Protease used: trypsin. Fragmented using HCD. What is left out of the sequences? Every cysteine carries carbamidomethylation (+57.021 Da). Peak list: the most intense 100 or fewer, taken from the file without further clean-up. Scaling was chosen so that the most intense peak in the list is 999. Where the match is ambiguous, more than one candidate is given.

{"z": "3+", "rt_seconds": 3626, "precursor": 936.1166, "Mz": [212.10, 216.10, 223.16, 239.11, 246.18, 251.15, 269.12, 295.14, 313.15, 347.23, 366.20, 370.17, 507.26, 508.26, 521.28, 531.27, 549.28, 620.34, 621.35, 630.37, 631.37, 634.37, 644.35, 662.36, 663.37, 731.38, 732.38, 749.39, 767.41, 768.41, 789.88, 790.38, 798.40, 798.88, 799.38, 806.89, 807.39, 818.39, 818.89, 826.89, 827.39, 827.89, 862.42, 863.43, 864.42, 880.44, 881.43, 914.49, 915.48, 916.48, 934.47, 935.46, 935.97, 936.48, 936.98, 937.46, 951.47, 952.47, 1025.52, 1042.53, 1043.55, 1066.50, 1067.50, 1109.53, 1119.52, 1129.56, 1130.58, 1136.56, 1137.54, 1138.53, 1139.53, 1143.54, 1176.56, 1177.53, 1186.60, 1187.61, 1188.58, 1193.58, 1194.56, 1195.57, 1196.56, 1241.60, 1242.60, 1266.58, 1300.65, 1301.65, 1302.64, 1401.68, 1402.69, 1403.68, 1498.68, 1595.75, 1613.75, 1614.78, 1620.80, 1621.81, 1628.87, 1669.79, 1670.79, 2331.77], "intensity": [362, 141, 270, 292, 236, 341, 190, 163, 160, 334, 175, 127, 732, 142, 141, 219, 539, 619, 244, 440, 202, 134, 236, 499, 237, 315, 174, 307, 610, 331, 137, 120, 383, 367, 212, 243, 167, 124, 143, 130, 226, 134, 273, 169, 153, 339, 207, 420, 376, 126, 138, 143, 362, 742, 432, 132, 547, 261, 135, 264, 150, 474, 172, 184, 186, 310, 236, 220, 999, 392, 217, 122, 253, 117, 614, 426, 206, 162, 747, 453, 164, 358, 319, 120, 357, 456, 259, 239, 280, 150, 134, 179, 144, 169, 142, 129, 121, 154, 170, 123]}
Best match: HTGPGVLSMAN[Deamidated]AGPNTNGSQFFLCTVK, confident
PTMs: deamidation on N11 | Formula: C121H188N34O39S2 | Calculated monoisotopic mass: 2805.3214 Da | Intensity explained: 64% | Observed mass: 2805.328 Da | Order not shown by the fragments: H1-T2, G3-V6, P14-N15, V26-K27
Fragment matches:
b12: 1137.54
b13: 1194.56
y4: 507.26
y5: 620.34
y10: 1186.60
y6: 767.41
b10: 951.47
b6: 549.28
b7: 662.36
b11: 1066.50
y11 isotope: 1301.65
b13 isotope: 1195.57
y7: 914.49
int. PN: 212.10
y11: 1300.65
b9: 880.44
y3: 347.23
y6 isotope: 768.41
b8-H2O: 731.38
y9: 1129.56
b8: 749.39
b2: 239.11
y12 isotope: 1402.69
b9-H2O: 862.42
y8: 1042.53
b10 isotope: 952.47
b13-H2O: 1176.56
y5 isotope: 621.35
y14(2+): 806.89
y12: 1401.68
b7 isotope: 663.37
y2: 246.18
b7-H2O: 644.35
y15-NH3(2+) isotope: 827.39
b6-H2O: 531.27
int. GPN: 269.12
b12-H2O: 1119.52
y14-NH3: 1595.75
b8-H2O(2+): 366.20
b8-H2O isotope: 732.38
b11 isotope: 1067.50
y15 isotope: 1670.79
b9-H2O isotope: 863.43
y14(2+) isotope: 807.39
int. FF: 295.14
int. PNT: 313.15
y15: 1669.79
b9-H2O 2nd isotope: 864.42
y12 2nd isotope: 1403.68
y4 isotope: 508.26
int. NT: 216.10
a6: 521.28
y8-NH3: 1025.52
y15-NH3(2+) 2nd isotope: 827.89
a7: 634.37
y13-NH3: 1498.68
y15-NH3(2+): 826.89
int. GPNT: 370.17
b13-NH3: 1177.53